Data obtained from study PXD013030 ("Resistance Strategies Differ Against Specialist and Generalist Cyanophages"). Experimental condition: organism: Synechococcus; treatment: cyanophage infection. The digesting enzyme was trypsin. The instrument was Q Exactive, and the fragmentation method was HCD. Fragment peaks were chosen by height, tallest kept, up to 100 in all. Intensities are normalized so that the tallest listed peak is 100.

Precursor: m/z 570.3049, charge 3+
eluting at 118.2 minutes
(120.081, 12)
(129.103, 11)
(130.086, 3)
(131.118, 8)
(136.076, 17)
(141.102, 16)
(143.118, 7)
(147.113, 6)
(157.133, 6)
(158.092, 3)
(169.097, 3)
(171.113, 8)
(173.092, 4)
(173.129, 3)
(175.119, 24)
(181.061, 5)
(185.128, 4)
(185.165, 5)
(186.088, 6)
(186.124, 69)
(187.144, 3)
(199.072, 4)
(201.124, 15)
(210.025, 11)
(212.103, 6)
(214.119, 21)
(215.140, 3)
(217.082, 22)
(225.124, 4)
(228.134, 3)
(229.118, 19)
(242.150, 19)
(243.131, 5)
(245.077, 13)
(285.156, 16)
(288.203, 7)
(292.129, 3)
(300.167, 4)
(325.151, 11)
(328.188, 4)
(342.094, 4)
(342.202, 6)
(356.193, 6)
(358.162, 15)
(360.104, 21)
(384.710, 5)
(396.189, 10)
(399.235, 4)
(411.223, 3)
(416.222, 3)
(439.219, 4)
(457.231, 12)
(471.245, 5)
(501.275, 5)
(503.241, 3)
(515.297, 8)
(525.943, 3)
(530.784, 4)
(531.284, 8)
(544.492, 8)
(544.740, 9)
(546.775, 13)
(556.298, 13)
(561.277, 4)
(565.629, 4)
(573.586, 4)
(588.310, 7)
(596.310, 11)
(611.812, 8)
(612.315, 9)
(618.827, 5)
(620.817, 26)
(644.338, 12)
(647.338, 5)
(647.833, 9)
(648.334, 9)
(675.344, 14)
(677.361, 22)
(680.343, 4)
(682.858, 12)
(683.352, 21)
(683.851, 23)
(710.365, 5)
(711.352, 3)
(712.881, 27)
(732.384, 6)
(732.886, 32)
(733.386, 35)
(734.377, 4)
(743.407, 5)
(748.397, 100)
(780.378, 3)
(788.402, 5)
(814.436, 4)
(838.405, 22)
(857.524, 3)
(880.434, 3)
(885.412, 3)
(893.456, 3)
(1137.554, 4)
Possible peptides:
1. (+57.02)-GVAAIETIEAPGRPDR | 35%
Fragment assignments: {"175.119": "y1", "384.710": "y7++", "556.298": "y10++", "620.817": "y11++", "677.361": "y12++", "712.881": "y13++", "748.397": "y14++", "214.119": "b2", "285.156": "b3", "356.193": "b4", "158.092": "y1-NH3", "680.343": "y6-NH3", "880.434": "y8-NH3", "611.812": "y11-H2O++", "186.124": "a2", "242.150": "internal-VAA", "411.223": "internal-IEAP", "612.315": "y11-H2O++ iso1"}